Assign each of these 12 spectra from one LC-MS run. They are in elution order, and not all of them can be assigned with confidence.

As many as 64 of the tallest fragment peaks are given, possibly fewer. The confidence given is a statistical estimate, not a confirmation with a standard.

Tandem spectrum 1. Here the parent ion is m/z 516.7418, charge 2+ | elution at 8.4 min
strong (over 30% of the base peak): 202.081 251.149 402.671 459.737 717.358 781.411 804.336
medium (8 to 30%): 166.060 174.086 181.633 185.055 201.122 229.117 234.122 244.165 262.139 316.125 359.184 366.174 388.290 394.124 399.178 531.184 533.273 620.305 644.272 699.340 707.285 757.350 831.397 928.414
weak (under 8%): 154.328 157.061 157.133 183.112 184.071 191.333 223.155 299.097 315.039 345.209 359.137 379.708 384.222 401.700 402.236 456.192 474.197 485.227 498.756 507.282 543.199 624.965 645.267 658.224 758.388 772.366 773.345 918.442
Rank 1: NSNPSMGTPK
How sure: very high, 99%
Fragment ions:
174.09  a2
184.07  b2-18
185.06  b2-17
202.08  b2
244.17  y2
299.10  b3-17
316.13  b3
345.21  y3
359.18  y7(2+)
384.22  y4-18
402.24  y4
474.20  internal PSMGT
533.27  y5
620.31  y6
699.34  y7-18
717.36  y7
831.40  y8

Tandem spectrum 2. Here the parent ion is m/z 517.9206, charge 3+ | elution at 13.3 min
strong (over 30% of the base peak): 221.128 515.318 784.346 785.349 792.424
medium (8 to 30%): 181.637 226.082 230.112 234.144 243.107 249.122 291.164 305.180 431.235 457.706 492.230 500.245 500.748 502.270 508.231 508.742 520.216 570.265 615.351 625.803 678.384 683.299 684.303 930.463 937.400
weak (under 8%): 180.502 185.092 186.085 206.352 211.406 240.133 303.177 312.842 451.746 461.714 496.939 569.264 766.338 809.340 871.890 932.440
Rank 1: GNIEHEEQIAQQR
How sure: high, 85%
Lower-ranked matches: something else (very low, 15%)
Fragment ions:
303.18  y2
431.24  y3
502.27  y4
615.35  y5
809.34  b7
937.40  b8

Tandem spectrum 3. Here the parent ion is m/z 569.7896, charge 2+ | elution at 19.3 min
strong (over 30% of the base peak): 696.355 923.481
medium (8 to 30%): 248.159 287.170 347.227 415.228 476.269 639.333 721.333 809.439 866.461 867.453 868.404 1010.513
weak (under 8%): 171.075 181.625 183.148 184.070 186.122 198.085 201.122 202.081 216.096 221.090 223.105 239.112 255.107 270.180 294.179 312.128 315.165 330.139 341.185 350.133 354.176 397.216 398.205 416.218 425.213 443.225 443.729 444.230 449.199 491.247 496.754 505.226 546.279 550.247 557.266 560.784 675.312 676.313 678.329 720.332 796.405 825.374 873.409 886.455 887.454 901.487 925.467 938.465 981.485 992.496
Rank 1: GASGGIGYEVTK
How sure: very high, 99%
Fragment ions:
184.07  internal SGG-18
198.09  b3-18
201.12  internal VT
202.08  internal SGG
216.10  b3
221.09  internal GY
248.16  y2
255.11  b4-18
312.13  b5-18
315.17  internal SGGI
330.14  b5
347.23  y3
350.13  internal GYE
415.23  a6
425.21  b6-18
443.23  b6
449.20  internal GYEV
476.27  y4
496.75  y10-18(2+)
560.78  precursor-18(2+)
639.33  y5
696.36  y6
809.44  y7
866.46  y8
873.41  b10-18
923.48  y9
992.50  y10-18
1010.51  y10

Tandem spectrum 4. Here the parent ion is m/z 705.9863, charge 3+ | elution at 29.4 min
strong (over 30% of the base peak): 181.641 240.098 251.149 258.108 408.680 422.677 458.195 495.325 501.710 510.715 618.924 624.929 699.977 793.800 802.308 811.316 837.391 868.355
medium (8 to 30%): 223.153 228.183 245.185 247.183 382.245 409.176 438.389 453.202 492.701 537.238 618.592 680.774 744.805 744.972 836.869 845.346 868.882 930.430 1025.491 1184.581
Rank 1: EQWHGSHASAGNDEDIHIL
How sure: high, 90%
Fragment ions:
223.15  internal IH-28
240.10  b2-18
245.19  y2
251.15  internal IH
258.11  b2
382.25  y3
422.68  b7-18(2+)
458.20  b8-18(2+)
495.33  y4
501.71  b9-18(2+)
510.72  b9(2+)
537.24  b10-18(2+)
680.77  b13-17(2+)
699.98  precursor-18(3+)
744.81  b14-18(2+)
802.31  b15-18(2+)
811.32  b15(2+)
845.35  b7-17
1025.49  y9

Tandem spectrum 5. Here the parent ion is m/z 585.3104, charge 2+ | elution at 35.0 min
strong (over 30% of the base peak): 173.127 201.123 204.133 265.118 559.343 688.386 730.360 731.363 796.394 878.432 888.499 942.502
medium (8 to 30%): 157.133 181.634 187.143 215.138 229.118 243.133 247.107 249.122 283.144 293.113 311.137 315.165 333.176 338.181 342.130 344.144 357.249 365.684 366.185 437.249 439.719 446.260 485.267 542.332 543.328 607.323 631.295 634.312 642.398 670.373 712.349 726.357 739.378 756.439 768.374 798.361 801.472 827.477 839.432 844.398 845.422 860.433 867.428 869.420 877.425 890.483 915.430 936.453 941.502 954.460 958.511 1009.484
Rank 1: DIDANVANPLK
How sure: very low, 25%
Lower-ranked matches: something else (moderate, 75%)
Fragment ions:
201.12  a2
229.12  b2
344.14  b3
357.25  y3
542.33  y5
941.50  y9

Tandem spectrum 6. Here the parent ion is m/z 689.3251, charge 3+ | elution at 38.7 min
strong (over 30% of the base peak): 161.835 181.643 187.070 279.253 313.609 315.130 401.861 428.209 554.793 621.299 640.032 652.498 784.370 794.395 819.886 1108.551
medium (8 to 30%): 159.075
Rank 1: ADQLANDTENSLK[Carbamidomethyl]EFEGK
How sure: very low, 35%
Lower-ranked matches: something else (moderate, 65%)
Fragment ions:
159.08  a2
187.07  b2
315.13  b3
428.21  b4
554.79  y9(2+)
784.37  y13(2+)
794.40  y6
819.89  y14(2+)
1108.55  y9

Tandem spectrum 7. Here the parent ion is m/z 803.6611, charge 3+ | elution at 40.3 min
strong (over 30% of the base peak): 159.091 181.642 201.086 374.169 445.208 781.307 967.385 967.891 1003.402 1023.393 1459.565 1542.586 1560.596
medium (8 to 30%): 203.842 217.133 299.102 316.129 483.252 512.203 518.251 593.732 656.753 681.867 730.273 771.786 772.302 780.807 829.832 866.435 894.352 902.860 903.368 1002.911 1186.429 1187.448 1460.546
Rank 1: AHTHAC[Carbamidomethyl]SEEYSGETPFEAWEA
How sure: high, 90%
Fragment ions:
159.09  imm(W)
201.09  y2-18
316.13  internal WE
374.17  internal PFE
445.21  internal PFEA
512.20  b9(2+)
518.25  b5
593.73  b10(2+)
656.75  b12-18(2+)
730.27  b13(2+)
771.79  b14-18(2+)
780.81  b14(2+)
781.31  b14(2+)+i
894.35  b8
902.86  b16(2+)
903.37  b16(2+)+i
967.39  b17(2+)
967.89  b17(2+)+i
1002.91  b18(2+)
1023.39  b9
1459.57  b13
1542.59  b14-18
1560.60  b14

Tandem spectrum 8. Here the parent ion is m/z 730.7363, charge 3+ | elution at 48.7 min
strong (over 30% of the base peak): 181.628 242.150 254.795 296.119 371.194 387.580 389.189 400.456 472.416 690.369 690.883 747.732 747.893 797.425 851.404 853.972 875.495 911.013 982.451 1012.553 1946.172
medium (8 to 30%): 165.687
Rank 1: LQELIVN[Deamidated]GPNVHPGANYLLK
How sure: high, 85%
Lower-ranked matches: something else (very low, 15%)
Fragment ions:
242.15  b2
371.19  b3
690.37  y13(2+)
747.89  y14(2+)
797.43  y15(2+)
853.97  y16(2+)
875.50  y8
1012.55  y9

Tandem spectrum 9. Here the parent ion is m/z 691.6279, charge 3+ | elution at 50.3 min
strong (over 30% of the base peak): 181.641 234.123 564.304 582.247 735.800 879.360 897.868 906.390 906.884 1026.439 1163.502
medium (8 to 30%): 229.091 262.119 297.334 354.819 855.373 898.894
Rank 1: NFNNLFC[Carbamidomethyl]HFTC[Carbamidomethyl]AADQ[Deamidated]GR
How sure: moderate, 80%
Lower-ranked matches: something else (very low, 20%)
Fragment ions:
234.12  a2
262.12  b2
582.25  y10(2+)
735.80  y12(2+)
879.36  y8
897.87  y15-17(2+)
906.39  y15(2+)
906.88  y15(2+)+i
1026.44  y9
1163.50  y10

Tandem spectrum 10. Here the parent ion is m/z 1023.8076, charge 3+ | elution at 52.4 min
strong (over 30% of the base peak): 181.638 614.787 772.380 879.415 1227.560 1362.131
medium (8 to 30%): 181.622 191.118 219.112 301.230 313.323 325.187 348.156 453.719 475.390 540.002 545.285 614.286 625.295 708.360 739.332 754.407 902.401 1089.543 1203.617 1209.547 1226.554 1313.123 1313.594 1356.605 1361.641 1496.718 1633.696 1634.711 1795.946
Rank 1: FAEPPLVDGEGNPINYEPEVYNPDHEK
How sure: high, 90%
Fragment ions:
191.12  a2
219.11  b2
325.19  internal NPI
348.16  b3
614.29  y10(2+)
614.79  y10(2+)+i
625.30  y5
739.33  y6
754.41  b7
902.40  y7
1209.55  b12-17
1226.55  b12
1227.56  y10
1313.12  y23(2+)
1356.61  y11
1361.64  y24(2+)
1362.13  y24(2+)+i
1633.70  y13
1634.71  y13+i

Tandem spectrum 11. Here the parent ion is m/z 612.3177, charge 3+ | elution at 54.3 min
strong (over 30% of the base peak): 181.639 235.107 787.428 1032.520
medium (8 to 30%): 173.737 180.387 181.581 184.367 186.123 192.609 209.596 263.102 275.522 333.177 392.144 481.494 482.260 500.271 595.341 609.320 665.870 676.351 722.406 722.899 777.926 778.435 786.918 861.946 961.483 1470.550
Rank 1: DFEILK[Carbamidomethyl]AGDLTEIGEK
How sure: moderate, 75%
Lower-ranked matches: something else (very low, 25%)
Fragment ions:
235.11  a2
263.10  b2
333.18  y3
392.14  b3
609.32  y11(2+)
665.87  y12(2+)
676.35  y6
722.41  y13(2+)
777.93  y14-18(2+)
778.44  y14-18(2+)+i
786.92  y14(2+)
961.48  y9
1032.52  y10

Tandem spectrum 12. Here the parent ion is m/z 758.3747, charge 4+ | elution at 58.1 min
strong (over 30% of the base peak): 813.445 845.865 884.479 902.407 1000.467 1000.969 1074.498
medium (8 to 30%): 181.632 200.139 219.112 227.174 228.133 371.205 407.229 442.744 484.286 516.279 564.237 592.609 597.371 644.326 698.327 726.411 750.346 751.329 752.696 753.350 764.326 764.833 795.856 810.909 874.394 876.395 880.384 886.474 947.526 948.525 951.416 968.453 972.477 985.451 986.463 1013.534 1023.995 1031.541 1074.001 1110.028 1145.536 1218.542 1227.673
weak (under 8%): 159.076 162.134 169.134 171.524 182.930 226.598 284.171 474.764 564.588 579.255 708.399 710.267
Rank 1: GQDFHIAGE[Carbamidomethyl]SYAGHYIPVFASEILSHK
How sure: very low, 20%
Lower-ranked matches: GQDFHIAGESYAGH[Carbamidomethyl]YIPVFASEILSHK (very low, 15%); something else (moderate, 65%)
Same sequence; the site is what is uncertain.
Fragment ions for the first candidate:
159.08  internal AS
219.11  internal FA
227.17  internal IL
284.17  y2
371.21  y3
407.23  y7(2+)
442.74  y8(2+)
484.29  y4
516.28  y9(2+)
597.37  y5
698.33  b6
708.40  y6-18
726.41  y6
764.33  b14(2+)
764.83  b14(2+)+i
813.45  y7
845.87  b15(2+)
884.48  y8
902.41  b16(2+)
1000.47  b18(2+)
1000.97  b18(2+)+i
1013.53  y9-18
1031.54  y9
1074.00  b19(2+)
1074.50  b19(2+)+i
1227.67  y11

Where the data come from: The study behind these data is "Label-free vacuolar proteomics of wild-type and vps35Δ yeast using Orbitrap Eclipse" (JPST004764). Sample species: Saccharomyces cerevisiae. Vacuole isolation from stationary-phase cells; digestion with the Preomics iST kit; label-free DDA on an Orbitrap Eclipse with FAIMS (-45/-65 V); Proteome Discoverer search against UniProt yeast, 1% FDR. Sample details: strain: BY4741; material: isolated vacuoles; genotype: vps35 deletion; time: stationary phase. Enzyme: trypsin. For these measurements the instrument was Orbitrap Eclipse and fragmentation was done by HCD.